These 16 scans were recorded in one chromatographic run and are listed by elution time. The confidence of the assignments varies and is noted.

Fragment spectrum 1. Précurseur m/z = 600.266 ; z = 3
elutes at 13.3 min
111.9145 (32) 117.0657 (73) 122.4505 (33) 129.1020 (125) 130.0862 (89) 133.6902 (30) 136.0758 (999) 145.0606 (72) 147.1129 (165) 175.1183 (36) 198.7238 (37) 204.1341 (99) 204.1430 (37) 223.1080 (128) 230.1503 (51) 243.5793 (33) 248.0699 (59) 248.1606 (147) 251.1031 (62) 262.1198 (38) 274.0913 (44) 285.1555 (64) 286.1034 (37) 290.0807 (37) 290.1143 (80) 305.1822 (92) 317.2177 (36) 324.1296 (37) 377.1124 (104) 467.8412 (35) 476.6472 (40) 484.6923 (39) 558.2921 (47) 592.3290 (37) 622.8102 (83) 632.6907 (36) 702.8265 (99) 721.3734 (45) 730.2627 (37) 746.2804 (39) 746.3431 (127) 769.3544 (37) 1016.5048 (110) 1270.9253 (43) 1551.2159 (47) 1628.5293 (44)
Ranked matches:
- GSYSC[Carbamidomethyl]EVTH[Carbamidomethyl]EGSTVTK [0.70]
Matched peaks:
a2 117.0657
y1-H2O 129.1020
y1-NH3 130.0862
imm. Y 136.0758
b2 145.0606
y1 147.1129
internal-SY-CO 223.1080
y2-H2O 230.1503
internal-SC[Carbamidomethyl] 248.0699
y2 248.1606
internal-SY 251.1031
internal-C[Carbamidomethyl]E 290.0807
b3-H2O 290.1143
internal-H[Carbamidomethyl]E 324.1296
internal-SC[Carbamidomethyl]E 377.1124
y10++ 558.2921
y6 592.3290
y11++ 622.8102
y12++ 702.8265
y7 721.3734
y13++ 746.3431
y9 1016.5048

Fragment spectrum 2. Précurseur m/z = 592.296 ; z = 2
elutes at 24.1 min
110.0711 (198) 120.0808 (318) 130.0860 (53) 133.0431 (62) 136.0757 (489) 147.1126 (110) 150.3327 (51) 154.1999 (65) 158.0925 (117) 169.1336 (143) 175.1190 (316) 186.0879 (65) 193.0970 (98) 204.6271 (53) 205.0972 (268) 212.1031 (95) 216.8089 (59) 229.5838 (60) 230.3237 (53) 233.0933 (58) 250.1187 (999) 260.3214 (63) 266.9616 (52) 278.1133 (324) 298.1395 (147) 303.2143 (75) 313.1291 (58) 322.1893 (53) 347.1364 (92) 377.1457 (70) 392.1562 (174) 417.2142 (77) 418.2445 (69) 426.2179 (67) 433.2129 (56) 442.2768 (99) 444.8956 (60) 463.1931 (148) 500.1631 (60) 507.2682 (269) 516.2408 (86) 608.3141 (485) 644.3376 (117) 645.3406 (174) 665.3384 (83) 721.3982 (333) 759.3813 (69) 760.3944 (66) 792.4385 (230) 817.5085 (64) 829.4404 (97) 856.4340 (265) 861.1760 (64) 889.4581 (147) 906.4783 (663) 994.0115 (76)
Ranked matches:
- [Carbamidomethyl]-GYNALTGQFR [0.70]
Matched peaks:
imm. F 120.0808
imm. Y 136.0757
y1-NH3 158.0925
y1 175.1190
internal-NA 186.0879
a2 250.1187
b2 278.1133
y2 322.1893
b3 392.1562
b4 463.1931
y4 507.2682
y5 608.3141
y6 721.3982
y7 792.4385
y8-NH3 889.4581
y8 906.4783

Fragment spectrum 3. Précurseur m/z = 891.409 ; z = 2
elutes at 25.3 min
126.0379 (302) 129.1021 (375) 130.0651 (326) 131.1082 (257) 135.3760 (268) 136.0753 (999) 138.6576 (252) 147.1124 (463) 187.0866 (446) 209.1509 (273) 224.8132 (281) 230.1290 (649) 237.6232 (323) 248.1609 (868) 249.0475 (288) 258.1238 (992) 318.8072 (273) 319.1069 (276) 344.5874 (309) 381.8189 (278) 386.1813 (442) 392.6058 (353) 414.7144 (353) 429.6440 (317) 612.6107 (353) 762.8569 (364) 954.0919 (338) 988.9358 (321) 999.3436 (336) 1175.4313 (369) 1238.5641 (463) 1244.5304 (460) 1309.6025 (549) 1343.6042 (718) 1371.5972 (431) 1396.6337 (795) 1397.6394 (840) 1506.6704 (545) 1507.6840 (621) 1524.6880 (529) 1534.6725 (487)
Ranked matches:
- AWQSASEAQGSFVYTK plus a sodium ion in place of a proton (+21.982 Da), site not determined [0.40]
Matched peaks:
y1-H2O 129.1021
imm. Y 136.0753
y1 147.1124
a2 230.1290
y2 248.1609
b2 258.1238
b3 386.1813
y14++ 762.8569
y11 1238.5641
y12 1309.6025
a13 1343.6042
b13 1371.5972
y13 1396.6337
y13 iso1 1397.6394
y14-H2O 1506.6704
y14-NH3 1507.6840
y14 1524.6880
b14 1534.6725

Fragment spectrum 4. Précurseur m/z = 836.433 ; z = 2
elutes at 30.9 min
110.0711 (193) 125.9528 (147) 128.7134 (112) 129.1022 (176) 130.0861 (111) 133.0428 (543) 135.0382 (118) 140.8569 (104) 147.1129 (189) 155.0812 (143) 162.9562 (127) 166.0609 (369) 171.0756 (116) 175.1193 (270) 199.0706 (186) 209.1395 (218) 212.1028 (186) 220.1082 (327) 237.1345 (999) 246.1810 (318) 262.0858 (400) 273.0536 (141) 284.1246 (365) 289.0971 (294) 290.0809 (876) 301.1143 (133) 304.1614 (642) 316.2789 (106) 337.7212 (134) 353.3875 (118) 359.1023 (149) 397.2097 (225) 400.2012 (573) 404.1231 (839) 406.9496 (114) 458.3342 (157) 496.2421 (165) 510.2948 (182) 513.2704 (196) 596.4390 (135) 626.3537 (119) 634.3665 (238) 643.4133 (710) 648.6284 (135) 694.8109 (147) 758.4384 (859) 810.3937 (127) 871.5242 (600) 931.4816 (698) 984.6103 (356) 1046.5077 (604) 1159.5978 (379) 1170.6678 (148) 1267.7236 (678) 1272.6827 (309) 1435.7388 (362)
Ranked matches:
- VHYILN[Deamidated]GQILTDER [0.90]
Modified residues: deamidation on N6
Matched peaks:
imm. H 110.0711
y1 175.1193
a2 209.1395
b2 237.1345
internal-N[Deamidated]GQ 301.1143
y2 304.1614
b3 400.2012
y8 931.4816
y9 1046.5077
y10 1159.5978
y11 1272.6827
y12 1435.7388

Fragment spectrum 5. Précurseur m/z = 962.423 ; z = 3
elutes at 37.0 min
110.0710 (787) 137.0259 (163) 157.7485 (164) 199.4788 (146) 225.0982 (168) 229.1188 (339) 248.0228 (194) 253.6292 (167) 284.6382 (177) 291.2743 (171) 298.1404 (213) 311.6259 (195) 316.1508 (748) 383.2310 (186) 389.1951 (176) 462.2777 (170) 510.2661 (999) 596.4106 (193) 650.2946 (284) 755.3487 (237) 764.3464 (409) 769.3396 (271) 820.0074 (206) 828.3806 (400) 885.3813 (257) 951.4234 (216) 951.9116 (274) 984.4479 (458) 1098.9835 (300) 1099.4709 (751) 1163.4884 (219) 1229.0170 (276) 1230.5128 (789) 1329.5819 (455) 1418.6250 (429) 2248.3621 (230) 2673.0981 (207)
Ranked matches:
- IDSLMEN[Deamidated]DREQSHVMDVMEDSFTR [0.55]
- IDSLMENDREQ[Deamidated]SHVMDVMEDSFTR [0.15]
- IDSLMENDR[Deamidated]EQSHVMDVMEDSFTR [0.10]
The fragments leave the site open.
Matched peaks (top candidate):
imm. H 110.0710
internal-SH 225.0982
b2 229.1188
b3-H2O 298.1404
b3 316.1508
y4 510.2661
b14++ 828.3806
y7 885.3813
y8 984.4479
y18++ 1098.9835
y9 1099.4709
y19++ 1163.4884
y20++ 1229.0170
y10 1230.5128
y11 1329.5819

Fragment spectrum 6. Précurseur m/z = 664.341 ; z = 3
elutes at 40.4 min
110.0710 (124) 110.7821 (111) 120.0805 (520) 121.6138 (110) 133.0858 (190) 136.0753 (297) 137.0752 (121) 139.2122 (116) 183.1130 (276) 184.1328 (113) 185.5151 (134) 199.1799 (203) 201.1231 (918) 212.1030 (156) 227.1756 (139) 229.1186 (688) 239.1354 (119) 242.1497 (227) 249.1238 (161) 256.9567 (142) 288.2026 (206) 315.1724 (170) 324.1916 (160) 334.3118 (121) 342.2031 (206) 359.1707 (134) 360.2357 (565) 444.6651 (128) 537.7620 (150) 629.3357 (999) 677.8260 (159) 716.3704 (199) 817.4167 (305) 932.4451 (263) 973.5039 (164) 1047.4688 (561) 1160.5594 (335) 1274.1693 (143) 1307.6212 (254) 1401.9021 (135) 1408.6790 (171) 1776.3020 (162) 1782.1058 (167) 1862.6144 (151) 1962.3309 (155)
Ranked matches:
- EVLLQTFLDDTSPGDK[Carbamidomethyl]R [0.70]
Matched peaks:
imm. F 120.0805
internal-LL-CO 199.1799
a2 201.1231
internal-LL 227.1756
b2 229.1186
internal-LQ 242.1497
internal-TF 249.1238
y5++ 315.1724
b3-H2O 324.1916
b3 342.2031
y2 360.2357
y5 629.3357
y6 716.3704
y7 817.4167
y8 932.4451
y9 1047.4688
y10 1160.5594
y11 1307.6212
y12 1408.6790

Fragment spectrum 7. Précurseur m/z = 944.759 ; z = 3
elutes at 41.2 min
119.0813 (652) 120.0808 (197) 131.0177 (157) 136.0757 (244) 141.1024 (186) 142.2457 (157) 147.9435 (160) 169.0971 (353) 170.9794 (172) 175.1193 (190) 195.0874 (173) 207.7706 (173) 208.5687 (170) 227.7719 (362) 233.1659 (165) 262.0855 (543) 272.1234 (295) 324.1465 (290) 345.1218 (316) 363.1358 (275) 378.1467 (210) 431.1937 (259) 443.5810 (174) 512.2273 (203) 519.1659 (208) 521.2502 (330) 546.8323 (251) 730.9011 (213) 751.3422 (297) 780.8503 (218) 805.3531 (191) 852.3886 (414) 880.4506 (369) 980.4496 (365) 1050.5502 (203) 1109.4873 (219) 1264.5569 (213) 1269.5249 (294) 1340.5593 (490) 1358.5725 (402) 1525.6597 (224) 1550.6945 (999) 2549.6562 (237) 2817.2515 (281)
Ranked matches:
- TC[Carbamidomethyl]TLFFSWHTPLAC[Carbamidomethyl]EQTTEC[Carbamidomethyl]SVR isolated at M+1 [0.99]
Modified residues: carbamidomethylation on C2, carbamidomethylation on C14 and carbamidomethylation on C20
Matched peaks:
imm. F 120.0808
y1 175.1193
b2 262.0855
b3-H2O 345.1218
b3 363.1358
internal-SWHT 512.2273
y4 521.2502
y6 751.3422
y7 852.3886
y8 980.4496
y9 1109.4873
y10 1269.5249
y11 1340.5593
y13 1550.6945

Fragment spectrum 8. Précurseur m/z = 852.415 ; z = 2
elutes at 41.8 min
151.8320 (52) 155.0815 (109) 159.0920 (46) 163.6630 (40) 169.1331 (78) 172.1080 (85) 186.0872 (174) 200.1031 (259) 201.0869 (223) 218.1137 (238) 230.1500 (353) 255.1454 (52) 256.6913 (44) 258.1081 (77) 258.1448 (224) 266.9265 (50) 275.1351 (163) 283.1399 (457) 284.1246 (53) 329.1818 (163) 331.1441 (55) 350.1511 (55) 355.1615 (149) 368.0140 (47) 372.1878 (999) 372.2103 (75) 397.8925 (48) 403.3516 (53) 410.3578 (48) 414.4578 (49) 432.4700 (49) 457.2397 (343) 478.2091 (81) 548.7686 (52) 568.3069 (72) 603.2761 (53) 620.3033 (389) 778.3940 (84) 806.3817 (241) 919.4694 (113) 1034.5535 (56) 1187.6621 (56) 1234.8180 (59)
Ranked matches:
- [Carbamidomethyl]-SIAQYWLGC[Carbamidomethyl]PVPGQA [0.75]
Matched peaks:
internal-PG 155.0815
imm. W 159.0920
internal-GQ 186.0872
y2-H2O 200.1031
y2-NH3 201.0869
y2 218.1137
a2 230.1500
y3-NH3 258.1081
b2 258.1448
y3 275.1351
internal-PGQ 283.1399
b3 329.1818
internal-LGC[Carbamidomethyl] 331.1441
internal-YW 350.1511
y4-NH3 355.1615
y4 372.1878
b4 457.2397
internal-QYW 478.2091
y6 568.3069
b5-NH3 603.2761
b5 620.3033
b6 806.3817
b7 919.4694

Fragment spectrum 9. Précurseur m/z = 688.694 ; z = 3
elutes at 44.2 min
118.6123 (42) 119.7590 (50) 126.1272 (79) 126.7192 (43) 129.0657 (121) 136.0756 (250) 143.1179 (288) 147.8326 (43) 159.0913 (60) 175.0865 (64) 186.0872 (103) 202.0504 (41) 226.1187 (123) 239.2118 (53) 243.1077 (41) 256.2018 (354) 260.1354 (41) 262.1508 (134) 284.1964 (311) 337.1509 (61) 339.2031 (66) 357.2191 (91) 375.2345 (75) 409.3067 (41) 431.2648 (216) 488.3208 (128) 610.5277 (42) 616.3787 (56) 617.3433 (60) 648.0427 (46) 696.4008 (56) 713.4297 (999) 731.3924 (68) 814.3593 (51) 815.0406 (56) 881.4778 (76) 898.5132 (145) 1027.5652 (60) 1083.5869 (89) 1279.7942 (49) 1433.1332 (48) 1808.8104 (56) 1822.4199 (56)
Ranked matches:
- [Carbamidomethyl]-LLFWGGSYGGAGQPQLISR [0.75]
Matched peaks:
internal-GA 129.0657
imm. Y 136.0756
a1 143.1179
imm. W 159.0913
internal-GQ 186.0872
internal-QP 226.1187
internal-GGAG 243.1077
a2 256.2018
y2 262.1508
b2 284.1964
internal-PQL 339.2031
y6++ 357.2191
y3 375.2345
b3 431.2648
y4 488.3208
y5 616.3787
b4 617.3433
y6-NH3 696.4008
y6 713.4297
b6 731.3924
y8-NH3 881.4778
y8 898.5132
y11 1083.5869

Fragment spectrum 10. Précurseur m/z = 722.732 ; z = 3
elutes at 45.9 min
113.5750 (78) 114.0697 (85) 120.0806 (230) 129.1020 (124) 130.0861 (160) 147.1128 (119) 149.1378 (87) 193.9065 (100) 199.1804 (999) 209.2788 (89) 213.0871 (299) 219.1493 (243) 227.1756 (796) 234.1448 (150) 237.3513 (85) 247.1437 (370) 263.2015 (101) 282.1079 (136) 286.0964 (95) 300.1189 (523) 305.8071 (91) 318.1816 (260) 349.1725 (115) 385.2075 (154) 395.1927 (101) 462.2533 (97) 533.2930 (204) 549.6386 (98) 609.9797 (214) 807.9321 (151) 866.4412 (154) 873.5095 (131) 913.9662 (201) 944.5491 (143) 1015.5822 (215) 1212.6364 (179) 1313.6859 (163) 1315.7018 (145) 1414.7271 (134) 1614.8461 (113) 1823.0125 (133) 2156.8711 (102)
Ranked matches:
- LLLPDSLTTWEIH[Carbamidomethyl]GVSLSK [0.30]
- LLLPDSLTTWE[Carbamidomethyl]IHGVSLSK [0.10]
The fragments leave the site open.
Matched peaks (top candidate):
y1-H2O 129.1020
y1-NH3 130.0861
y1 147.1128
a2 199.1804
b2 227.1756
y2 234.1448
internal-PDS-H2O 282.1079
internal-PDS 300.1189
y14++ 807.9321
y16++ 913.9662
y10 1212.6364
y11 1313.6859
y12 1414.7271
y14 1614.8461

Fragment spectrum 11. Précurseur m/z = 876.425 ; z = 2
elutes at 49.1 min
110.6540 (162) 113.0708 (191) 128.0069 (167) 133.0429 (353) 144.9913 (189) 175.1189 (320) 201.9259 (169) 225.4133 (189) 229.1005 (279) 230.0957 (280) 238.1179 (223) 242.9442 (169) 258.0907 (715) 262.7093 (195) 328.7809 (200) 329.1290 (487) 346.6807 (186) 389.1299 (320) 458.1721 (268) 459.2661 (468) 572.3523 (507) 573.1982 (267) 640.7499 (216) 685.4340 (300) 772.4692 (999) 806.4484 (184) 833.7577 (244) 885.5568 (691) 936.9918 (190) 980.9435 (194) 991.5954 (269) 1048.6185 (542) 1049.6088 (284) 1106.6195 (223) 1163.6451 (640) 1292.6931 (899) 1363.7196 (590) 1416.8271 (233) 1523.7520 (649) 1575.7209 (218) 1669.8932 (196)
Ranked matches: unidentified

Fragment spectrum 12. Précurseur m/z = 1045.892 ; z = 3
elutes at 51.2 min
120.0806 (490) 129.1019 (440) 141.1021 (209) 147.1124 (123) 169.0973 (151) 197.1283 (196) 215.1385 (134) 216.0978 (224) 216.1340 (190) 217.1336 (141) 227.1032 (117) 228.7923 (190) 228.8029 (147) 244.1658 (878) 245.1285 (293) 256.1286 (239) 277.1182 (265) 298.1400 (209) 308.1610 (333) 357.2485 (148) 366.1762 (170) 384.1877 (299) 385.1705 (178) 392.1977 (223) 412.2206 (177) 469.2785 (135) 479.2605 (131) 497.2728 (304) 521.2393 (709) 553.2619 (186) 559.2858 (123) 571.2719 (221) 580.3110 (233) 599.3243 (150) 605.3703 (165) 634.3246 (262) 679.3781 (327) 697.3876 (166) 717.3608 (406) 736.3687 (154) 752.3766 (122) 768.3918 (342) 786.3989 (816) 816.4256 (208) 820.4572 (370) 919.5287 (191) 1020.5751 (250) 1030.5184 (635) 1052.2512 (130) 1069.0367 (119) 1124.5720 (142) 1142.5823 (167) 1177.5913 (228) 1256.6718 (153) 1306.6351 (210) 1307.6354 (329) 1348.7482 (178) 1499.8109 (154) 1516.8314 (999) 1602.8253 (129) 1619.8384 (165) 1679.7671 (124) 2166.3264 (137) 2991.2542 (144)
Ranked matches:
- SKPEASSVPFFEITVPASQLTVSQFTLPK [0.99]
Modified residues: none
Matched peaks:
imm. F 120.0806
y1-H2O 129.1019
internal-PA-CO 141.1021
y1 147.1124
internal-PA 169.0973
internal-VP 197.1283
internal-IT 215.1385
internal-SQ 216.0978
b2 216.1340
internal-PF-CO 217.1336
internal-PE 227.1032
y2 244.1658
internal-PF 245.1285
internal-PAS 256.1286
internal-FE 277.1182
internal-PEA 298.1400
y3 357.2485
internal-PASQ 384.1877
internal-PEAS 385.1705
internal-PFF 392.1977
internal-PASQL 497.2728
internal-PFFE 521.2393
internal-PEASSV 571.2719
y5 605.3703
internal-PFFEI 634.3246
b14-NH3++ 752.3766
b8-H2O 768.3918
b8 786.3989
y7 820.4572
y8 919.5287
y9 1020.5751
b10 1030.5184
b11 1177.5913
b12 1306.6351
b12 iso1 1307.6354
y12 1348.7482
y14-NH3 1499.8109
y14 1516.8314
b15-NH3 1602.8253
b15 1619.8384

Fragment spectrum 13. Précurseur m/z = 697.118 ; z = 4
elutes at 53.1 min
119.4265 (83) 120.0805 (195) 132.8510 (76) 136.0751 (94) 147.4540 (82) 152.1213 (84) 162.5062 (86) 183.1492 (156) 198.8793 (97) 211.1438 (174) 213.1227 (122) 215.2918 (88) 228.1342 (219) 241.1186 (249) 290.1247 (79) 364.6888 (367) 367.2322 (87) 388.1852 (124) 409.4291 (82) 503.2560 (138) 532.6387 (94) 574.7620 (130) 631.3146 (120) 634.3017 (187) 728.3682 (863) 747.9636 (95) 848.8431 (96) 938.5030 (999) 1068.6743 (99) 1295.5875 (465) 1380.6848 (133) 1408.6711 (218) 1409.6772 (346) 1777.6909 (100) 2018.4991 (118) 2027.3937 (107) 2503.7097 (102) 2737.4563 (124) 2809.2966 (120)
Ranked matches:
- [Delta:H(2)C(2)]-VDFSLSSDRDFILLNVPIPQEQAR [0.35]
Matched peaks:
imm. F 120.0805
internal-PI-CO 183.1492
internal-PI 211.1438
a2 213.1227
internal-LN 228.1342
b2 241.1186
y6++ 364.6888
b3 388.1852
y4 503.2560
b10++ 574.7620
y5 631.3146
y6 728.3682
y8 938.5030
b11 1295.5875
a12 1380.6848
b12 1408.6711
b12 iso1 1409.6772

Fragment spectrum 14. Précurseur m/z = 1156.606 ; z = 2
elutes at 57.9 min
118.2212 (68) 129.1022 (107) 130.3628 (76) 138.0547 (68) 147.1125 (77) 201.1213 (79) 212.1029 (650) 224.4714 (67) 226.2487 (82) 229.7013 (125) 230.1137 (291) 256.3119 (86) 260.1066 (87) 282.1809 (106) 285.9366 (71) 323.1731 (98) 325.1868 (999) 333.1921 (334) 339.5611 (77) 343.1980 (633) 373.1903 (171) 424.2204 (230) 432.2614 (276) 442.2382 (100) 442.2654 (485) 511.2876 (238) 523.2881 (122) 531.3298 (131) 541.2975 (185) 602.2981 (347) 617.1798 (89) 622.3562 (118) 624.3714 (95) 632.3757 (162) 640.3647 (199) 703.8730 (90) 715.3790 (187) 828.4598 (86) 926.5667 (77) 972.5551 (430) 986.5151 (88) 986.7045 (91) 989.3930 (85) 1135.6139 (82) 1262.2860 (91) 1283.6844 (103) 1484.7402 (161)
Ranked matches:
- [Carbamidomethyl]-ATLVC[Carbamidomethyl]LISDFYPGSVTVVWK [0.75]
Matched peaks:
y1-H2O 129.1022
y1 147.1125
internal-IS 201.1213
b2-H2O 212.1029
b2 230.1137
internal-VC[Carbamidomethyl] 260.1066
b3-H2O 325.1868
y2 333.1921
b3 343.1980
internal-LVC[Carbamidomethyl] 373.1903
y3 432.2614
b4 442.2654
y4 531.3298
internal-PGSVTV 541.2975
b5 602.2981
y5 632.3757
b6 715.3790
b7 828.4598
y9 972.5551
y10 1135.6139
y13 1484.7402

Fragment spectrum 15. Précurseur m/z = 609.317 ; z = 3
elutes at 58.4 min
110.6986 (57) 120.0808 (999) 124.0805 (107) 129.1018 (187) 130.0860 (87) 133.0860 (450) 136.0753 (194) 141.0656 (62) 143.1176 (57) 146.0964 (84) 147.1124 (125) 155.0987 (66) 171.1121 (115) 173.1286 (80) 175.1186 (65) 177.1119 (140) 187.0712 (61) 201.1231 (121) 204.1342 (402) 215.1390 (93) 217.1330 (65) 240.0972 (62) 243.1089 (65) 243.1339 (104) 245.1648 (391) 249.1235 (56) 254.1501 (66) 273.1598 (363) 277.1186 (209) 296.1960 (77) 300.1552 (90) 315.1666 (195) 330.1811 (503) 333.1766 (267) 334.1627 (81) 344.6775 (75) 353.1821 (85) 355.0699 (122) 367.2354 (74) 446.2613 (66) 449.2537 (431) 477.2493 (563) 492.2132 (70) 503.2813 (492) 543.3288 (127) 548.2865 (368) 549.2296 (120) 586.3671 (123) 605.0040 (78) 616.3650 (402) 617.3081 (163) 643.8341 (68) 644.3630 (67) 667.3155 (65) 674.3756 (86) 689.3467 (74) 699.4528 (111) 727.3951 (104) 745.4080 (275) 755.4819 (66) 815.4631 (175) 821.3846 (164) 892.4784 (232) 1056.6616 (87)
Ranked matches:
- [Delta:H(2)C(2)]-VFGFASADLFEIGLEGK [0.90]
Modified residues: an acetaldehyde adduct on the N-terminus
Matched peaks:
imm. F 120.0808
y1-H2O 129.1018
y1-NH3 130.0860
internal-IG-CO 143.1176
y1 147.1124
internal-IG 171.1121
internal-AD 187.0712
y2 204.1342
internal-EI-CO 215.1390
internal-EI 243.1339
a2 245.1648
internal-FE-CO 249.1235
b2 273.1598
internal-FE 277.1186
internal-ADL 300.1552
y3-H2O 315.1666
b3 330.1811
y3 333.1766
y4 446.2613
a4 449.2537
b4 477.2493
y5 503.2813
b5 548.2865
y6 616.3650
b6-H2O 617.3081
y7-H2O 727.3951
y7 745.4080
b8 821.3846
y8 892.4784

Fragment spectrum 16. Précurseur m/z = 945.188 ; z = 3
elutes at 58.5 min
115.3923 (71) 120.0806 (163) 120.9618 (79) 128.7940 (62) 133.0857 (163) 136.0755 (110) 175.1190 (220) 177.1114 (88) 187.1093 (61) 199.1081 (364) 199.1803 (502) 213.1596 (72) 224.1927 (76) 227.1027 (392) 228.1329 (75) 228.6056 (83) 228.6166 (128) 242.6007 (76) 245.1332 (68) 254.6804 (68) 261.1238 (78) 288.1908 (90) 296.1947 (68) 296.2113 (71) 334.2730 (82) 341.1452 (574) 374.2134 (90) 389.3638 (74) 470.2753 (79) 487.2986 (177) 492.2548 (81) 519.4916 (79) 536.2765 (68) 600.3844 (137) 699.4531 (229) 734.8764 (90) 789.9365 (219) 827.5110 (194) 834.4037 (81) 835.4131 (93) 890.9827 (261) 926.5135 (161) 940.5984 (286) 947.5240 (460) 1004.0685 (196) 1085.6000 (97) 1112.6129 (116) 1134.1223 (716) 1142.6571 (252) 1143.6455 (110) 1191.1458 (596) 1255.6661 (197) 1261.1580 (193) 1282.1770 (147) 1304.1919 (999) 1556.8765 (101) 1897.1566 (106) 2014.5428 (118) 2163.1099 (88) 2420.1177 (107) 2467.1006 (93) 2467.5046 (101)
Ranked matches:
- IIPENPYILTTPGFLSDIQVIIQAR with a sodium ion in place of a proton (+21.982 Da); the site is not settled [0.90]
Matched peaks:
imm. F 120.0806
imm. Y 136.0755
y1 175.1190
internal-TP 199.1081
a2 199.1803
internal-VI 213.1596
internal-PE 227.1027
internal-QV 228.1329
internal-PY 261.1238
internal-PEN 341.1452
y3 374.2134
y4-NH3 470.2753
y4 487.2986
y5 600.3844
y6 699.4531
y14++ 789.9365
y7 827.5110
y16++ 890.9827
y8 940.5984
y17++ 947.5240
y18++ 1004.0685
y19++ 1085.6000
y20++ 1134.1223
y21++ 1191.1458
y22++ 1255.6661
y23++ 1304.1919

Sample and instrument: Enzymatic digestion was performed using trypsin. Mass spectrometer: Q Exactive.